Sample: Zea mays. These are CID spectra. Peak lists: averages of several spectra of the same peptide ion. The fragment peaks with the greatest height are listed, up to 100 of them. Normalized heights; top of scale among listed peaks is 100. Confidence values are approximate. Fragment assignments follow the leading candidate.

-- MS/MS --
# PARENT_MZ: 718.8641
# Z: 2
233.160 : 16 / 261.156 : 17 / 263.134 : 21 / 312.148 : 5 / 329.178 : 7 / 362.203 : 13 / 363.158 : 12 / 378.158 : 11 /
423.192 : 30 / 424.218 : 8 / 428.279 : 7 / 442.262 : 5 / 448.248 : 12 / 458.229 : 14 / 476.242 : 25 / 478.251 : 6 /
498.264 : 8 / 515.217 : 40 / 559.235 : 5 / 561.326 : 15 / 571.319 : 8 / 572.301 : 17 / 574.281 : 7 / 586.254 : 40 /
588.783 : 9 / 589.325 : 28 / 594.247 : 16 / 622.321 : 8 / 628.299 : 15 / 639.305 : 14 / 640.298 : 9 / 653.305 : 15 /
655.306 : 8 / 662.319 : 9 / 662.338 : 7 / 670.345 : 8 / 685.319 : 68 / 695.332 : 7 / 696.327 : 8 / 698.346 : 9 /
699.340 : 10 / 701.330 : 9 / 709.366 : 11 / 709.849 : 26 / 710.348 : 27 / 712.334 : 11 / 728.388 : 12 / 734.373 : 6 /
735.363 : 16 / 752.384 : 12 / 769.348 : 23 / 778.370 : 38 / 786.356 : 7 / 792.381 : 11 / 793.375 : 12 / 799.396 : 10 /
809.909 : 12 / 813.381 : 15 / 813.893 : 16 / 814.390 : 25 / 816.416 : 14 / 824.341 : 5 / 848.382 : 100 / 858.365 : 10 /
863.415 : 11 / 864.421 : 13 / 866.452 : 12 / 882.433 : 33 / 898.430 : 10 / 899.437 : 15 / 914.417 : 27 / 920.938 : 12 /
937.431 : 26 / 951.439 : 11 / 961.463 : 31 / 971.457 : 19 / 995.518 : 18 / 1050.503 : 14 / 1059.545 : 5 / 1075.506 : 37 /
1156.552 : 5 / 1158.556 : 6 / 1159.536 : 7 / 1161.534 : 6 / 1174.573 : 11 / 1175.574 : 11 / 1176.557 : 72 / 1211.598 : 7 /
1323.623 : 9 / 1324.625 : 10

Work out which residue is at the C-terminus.
Phenylalanine, F.

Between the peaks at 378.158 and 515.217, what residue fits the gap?
A residue mass of 137.059, that of histidine (H), matches the observed gap of 137.059.

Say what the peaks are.
848.382 (y7), 1176.557 (y10), 685.319 (y6), 515.217 (y4), 1075.506 (y9), 961.463 (y8), 423.192 (internal GLHD), 589.325 (b5), 710.348 (prec-NH3++), 709.849 (prec-H2O++), 476.242 (b4), 263.134 (y2), 572.301 (b5-NH3), 261.156 (b2), 233.160 (a2), 735.363 (b6-NH3), 561.326 (a5), 628.299 (y5), 653.305 (y11-H2O++), 458.229 (b4-H2O), 362.203 (b3), 448.248 (a4), 752.384 (b6), 363.158 (internal FTN), 378.158 (y3), 1175.574 (b10 isotope), 1174.573 (b10), 792.381 (b7-NH3), 1324.625 (y11 isotope), 1323.623 (y11), 662.319 (y11++), 588.783 (y10++), 571.319 (b5-H2O), 1159.536 (y10-NH3), 329.178 (internal TNL), 734.373 (b6-H2O), 1059.545 (b9), 1156.552 (b10-H2O)

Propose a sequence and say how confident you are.
1) IFTNLYGLHDPF (confidence 99%)

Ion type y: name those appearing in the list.
y2, y3, y4, y5, y6, y7, y8, y9, y10 and y11.

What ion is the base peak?
Peak m/z 848.382 -> y7: the last 7 residues (YGLHDPF), charge 1+.

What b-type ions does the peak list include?
b2, b3, b4, b5, b6, b9 and b10.

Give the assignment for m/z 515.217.
That peak, m/z 515.217, is y4: the last 4 residues (HDPF), charge 1+.